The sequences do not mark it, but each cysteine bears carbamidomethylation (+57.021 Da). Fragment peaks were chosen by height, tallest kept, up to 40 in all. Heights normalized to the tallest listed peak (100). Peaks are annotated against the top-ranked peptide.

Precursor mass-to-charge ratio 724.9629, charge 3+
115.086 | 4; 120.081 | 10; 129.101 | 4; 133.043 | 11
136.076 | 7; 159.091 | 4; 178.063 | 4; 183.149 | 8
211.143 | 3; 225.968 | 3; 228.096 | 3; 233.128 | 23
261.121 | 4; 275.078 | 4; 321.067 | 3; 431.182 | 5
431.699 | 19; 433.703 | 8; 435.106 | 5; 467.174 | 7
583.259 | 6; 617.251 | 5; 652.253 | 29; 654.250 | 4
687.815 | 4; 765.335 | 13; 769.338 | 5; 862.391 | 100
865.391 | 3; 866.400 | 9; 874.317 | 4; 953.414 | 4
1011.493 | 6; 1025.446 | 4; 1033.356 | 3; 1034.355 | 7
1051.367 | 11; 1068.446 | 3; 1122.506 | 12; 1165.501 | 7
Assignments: 467.174 -> y3, 652.253 -> y5, 765.335 -> y6, 862.391 -> y7, 431.699 -> y7²⁺, 1025.446 -> y8, 1122.506 -> y9, 431.182 -> b5, 1051.367 -> b9, 129.101 -> y1-H2O, 228.096 -> b3-H2O, 874.317 -> b8-NH3, 1033.356 -> b9-H2O, 1034.355 -> b9-NH3, 183.149 -> PL-CO internal, 211.143 -> PL internal, 233.128 -> PY-CO internal, 261.121 -> PY internal, 275.078 -> NC internal, 321.067 -> CC internal, 133.043 -> Imm-C(cam), 136.076 -> Imm-Y, 159.091 -> Imm-W
Candidates, best first:
1. GSTGQWNCCPYPLGQCCK | highly likely
Molecular formula: C89H133N27O29S4
Monoisotopic mass: 2171.8645 Da
Precursor mass error: +1.1 ppm
Matched intensity: 76%
Bonds covered: 7 of 17
Protein: Granulins domain-containing protein (LOC118292178, A0A8D3APB7)
Location: 242-259
Organism: Scophthalmus maximus
Precursor neutral mass: 2171.867 Da

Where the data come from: The sample was prepared from Scophthalmus maximus. The sample: material: liver lipid droplets; time: 48 hours post-injection; treatment: PBS injection (control). The digesting enzyme was trypsin. Fragmentation was carried out by HCD, with Q Exactive HF as the instrument.